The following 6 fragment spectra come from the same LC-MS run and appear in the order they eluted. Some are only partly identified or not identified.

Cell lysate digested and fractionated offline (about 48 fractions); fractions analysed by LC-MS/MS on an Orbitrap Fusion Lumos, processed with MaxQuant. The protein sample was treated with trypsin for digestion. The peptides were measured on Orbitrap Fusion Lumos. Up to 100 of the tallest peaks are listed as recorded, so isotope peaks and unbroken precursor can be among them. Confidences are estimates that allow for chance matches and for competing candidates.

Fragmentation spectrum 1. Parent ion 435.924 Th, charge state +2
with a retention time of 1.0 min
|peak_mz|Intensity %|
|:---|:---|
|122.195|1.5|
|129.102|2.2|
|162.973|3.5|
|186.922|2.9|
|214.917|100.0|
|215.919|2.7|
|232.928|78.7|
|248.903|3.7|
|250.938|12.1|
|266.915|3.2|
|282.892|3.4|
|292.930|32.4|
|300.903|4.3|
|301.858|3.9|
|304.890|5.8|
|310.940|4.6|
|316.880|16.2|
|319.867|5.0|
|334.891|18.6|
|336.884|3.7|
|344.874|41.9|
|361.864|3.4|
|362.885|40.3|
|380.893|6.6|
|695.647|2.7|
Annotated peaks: none
Candidate: none found

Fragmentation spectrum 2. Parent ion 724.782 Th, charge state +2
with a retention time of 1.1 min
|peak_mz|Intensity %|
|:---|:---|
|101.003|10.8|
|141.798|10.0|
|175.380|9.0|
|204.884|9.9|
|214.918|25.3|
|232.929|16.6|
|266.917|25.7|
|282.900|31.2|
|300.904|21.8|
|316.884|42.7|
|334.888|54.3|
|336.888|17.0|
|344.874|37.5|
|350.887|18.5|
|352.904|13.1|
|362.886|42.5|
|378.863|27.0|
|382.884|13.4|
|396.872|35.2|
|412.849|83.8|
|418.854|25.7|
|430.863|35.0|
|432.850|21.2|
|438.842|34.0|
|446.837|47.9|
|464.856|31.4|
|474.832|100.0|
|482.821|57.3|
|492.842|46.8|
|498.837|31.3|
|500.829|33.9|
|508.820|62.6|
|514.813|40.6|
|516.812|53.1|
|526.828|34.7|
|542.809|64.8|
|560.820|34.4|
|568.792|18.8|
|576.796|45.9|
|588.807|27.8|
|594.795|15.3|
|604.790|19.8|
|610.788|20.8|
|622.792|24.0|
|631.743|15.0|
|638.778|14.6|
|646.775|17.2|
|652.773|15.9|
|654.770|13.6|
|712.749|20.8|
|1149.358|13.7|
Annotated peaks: none
Candidate: not identified

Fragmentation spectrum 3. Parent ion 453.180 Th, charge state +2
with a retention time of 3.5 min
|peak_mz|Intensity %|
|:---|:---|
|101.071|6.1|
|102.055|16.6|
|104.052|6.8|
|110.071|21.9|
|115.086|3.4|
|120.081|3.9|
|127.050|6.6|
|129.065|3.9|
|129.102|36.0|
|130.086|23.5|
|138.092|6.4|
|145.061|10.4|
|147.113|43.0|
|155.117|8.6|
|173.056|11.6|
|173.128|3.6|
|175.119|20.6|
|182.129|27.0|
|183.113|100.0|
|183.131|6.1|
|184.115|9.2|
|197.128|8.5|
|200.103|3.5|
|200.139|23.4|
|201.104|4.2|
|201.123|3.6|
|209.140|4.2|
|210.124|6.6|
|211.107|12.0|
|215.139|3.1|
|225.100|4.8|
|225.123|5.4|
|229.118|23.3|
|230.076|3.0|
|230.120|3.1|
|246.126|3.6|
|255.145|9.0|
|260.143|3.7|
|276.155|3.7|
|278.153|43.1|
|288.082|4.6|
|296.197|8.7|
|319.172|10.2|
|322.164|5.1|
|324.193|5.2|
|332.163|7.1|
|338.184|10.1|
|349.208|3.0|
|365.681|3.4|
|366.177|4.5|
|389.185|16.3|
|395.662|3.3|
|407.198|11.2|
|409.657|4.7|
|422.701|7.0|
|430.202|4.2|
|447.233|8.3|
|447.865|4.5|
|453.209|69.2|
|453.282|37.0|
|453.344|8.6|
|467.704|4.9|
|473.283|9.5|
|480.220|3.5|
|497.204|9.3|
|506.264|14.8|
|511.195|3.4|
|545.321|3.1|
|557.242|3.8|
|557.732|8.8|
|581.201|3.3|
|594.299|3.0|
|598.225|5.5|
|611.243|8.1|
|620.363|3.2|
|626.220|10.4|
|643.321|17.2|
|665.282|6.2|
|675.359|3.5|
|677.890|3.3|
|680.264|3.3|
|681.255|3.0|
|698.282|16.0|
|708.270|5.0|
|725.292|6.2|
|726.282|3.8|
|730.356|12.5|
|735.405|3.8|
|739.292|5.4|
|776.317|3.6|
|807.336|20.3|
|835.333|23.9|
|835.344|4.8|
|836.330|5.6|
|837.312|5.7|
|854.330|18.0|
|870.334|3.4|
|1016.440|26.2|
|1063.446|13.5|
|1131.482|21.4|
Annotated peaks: none
Candidate: no confident match

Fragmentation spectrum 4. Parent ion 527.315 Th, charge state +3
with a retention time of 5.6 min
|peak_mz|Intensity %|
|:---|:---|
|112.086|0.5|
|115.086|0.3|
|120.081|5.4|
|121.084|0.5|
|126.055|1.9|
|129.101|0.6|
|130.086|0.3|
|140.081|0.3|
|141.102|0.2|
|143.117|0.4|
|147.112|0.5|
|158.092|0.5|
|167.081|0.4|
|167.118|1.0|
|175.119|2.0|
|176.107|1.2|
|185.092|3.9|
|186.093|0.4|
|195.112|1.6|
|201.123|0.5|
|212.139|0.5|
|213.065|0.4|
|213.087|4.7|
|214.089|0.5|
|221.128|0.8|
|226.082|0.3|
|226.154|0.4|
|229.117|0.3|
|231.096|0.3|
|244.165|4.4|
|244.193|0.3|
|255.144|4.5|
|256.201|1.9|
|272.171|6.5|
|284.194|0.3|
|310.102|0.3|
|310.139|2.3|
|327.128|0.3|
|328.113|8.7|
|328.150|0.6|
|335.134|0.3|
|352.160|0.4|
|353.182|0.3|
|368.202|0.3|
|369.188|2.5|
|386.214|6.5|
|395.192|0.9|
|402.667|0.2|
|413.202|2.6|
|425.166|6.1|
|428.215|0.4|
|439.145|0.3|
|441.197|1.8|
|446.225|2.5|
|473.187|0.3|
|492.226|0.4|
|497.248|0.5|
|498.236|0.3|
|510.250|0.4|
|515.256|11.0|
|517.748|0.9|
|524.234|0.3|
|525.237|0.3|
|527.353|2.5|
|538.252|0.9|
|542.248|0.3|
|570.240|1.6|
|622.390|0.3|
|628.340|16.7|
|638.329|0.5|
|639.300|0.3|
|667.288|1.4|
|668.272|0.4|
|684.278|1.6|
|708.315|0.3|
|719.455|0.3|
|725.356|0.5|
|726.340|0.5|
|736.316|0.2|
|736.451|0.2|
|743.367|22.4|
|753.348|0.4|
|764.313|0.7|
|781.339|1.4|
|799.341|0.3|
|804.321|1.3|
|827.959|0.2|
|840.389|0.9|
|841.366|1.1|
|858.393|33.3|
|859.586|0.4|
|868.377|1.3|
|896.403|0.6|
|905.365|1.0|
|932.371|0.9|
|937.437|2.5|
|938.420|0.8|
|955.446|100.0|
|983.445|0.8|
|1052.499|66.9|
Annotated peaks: none
Candidate: no reliable match

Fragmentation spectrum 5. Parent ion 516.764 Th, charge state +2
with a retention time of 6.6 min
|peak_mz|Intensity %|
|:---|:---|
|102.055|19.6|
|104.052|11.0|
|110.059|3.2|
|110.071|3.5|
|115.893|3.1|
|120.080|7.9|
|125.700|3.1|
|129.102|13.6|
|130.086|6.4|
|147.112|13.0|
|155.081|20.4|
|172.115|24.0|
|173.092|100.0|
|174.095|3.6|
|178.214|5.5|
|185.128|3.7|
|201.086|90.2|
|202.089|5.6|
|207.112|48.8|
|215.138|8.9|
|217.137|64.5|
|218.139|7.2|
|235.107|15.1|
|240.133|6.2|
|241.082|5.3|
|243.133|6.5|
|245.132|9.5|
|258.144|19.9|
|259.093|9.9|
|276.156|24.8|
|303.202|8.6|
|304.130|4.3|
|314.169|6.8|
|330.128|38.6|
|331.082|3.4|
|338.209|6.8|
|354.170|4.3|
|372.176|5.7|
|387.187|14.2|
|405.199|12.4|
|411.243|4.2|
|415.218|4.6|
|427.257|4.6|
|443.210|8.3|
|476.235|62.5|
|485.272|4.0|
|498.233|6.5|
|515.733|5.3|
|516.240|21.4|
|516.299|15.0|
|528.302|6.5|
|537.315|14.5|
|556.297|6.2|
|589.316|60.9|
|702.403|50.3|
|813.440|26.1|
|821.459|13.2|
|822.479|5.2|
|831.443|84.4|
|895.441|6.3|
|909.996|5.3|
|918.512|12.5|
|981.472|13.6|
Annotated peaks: none
Candidate: no peptide assigned

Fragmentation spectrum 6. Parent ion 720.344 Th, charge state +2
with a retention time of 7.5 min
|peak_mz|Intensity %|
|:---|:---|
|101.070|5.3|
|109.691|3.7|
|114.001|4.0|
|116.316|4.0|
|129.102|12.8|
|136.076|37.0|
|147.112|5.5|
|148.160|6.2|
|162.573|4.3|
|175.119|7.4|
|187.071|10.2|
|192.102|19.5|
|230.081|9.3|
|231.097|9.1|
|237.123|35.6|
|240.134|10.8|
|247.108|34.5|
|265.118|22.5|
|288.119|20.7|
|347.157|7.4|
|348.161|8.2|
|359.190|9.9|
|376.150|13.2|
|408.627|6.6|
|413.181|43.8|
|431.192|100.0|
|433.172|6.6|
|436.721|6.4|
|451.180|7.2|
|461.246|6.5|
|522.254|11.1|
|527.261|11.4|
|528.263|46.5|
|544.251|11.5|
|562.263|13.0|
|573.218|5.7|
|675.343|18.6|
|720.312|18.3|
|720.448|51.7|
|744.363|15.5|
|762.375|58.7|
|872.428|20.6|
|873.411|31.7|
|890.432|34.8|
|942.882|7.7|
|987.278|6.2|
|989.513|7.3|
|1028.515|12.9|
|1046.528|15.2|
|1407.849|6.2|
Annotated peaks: none
Candidate: no peptide assigned